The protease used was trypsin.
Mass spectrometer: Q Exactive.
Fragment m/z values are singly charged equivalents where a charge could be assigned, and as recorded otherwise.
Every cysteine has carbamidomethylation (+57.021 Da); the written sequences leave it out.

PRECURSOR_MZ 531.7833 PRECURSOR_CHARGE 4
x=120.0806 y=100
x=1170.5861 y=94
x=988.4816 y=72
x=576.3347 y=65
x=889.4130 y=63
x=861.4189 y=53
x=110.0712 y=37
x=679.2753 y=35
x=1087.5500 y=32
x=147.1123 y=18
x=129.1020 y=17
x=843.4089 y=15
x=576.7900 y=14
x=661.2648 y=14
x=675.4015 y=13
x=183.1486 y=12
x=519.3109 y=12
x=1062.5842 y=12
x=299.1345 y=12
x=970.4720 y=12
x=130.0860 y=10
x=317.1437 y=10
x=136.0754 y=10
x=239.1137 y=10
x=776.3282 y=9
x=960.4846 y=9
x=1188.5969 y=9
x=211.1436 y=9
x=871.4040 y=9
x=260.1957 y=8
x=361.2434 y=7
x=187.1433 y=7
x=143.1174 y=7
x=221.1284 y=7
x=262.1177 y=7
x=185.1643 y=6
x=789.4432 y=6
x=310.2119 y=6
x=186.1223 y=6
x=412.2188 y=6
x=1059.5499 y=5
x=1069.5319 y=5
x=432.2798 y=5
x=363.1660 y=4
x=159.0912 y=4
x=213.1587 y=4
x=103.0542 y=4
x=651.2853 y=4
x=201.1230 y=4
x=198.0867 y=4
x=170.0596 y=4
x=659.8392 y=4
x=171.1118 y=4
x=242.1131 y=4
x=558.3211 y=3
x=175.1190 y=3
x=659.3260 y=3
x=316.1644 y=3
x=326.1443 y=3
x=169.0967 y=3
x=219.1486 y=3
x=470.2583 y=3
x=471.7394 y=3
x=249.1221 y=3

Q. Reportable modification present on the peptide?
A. No modifications to list.

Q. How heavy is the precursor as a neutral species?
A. 2123.104 Da, where the mass equals 4 times (m/z − 1.00728).

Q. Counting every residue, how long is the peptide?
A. Residues: 20.

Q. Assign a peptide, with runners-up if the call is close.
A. HTDSTHPIVVTFNVGSATIK
ID confidence: 99%

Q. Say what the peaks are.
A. [(110.0712, "imm. H"), (120.0806, "imm. F"), (129.1020, "y1-18"), (130.0860, "y1-17"), (147.1123, "y1"), (183.1486, "internal PI-28"), (185.1643, "internal IV-28"), (201.1230, "internal VT"), (211.1436, "internal PI"), (213.1587, "internal IV"), (221.1284, "internal TF-28"), (239.1137, "b2"), (249.1221, "internal TF"), (260.1957, "y2"), (262.1177, "internal FN"), (310.2119, "internal PIV"), (317.1437, "internal GSAT"), (326.1443, "a3"), (361.2434, "y3"), (363.1660, "internal TFN"), (432.2798, "y4"), (519.3109, "y5"), (558.3211, "y6-18"), (576.3347, "y6"), (651.2853, "a6"), (659.3260, "b12-18^2+"), (661.2648, "b6-18"), (675.4015, "y7"), (679.2753, "b6"), (776.3282, "b7"), (789.4432, "y8"), (861.4189, "a8"), (871.4040, "b8-18"), (889.4130, "b8"), (960.4846, "a9"), (970.4720, "b9-18"), (988.4816, "b9"), (1059.5499, "a10"), (1069.5319, "b10-18"), (1087.5500, "b10"), (1170.5861, "b11-18"), (1188.5969, "b11")]

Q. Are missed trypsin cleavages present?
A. No missed cleavages.